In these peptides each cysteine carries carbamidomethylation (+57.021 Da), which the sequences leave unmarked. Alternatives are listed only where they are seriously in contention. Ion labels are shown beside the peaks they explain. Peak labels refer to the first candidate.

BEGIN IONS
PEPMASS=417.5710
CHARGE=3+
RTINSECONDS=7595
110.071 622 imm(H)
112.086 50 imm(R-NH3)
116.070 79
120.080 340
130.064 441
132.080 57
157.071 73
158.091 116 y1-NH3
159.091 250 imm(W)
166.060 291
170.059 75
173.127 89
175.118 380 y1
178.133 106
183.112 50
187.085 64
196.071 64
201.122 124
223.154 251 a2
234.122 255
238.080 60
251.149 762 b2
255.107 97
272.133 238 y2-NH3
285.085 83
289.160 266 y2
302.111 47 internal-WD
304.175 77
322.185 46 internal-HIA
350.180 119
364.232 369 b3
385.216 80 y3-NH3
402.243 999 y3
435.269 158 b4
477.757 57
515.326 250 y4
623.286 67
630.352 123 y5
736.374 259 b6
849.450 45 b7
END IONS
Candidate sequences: {"IHIAWDILNR": "confident"}
Modified residues: none
Molecular formula: C58H91N17O14
Precursor error: -1.6 ppm
Intensity explained: 67%
Cleavages seen: 8 of 9
Measured neutral mass: 1249.691 Da
Order not fixed by the main ion series: I1-H2

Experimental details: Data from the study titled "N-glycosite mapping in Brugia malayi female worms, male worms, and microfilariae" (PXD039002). Sample: Brugia malayi. Protease used: trypsin. Instrument used: Q Exactive. Fragmentation used: HCD.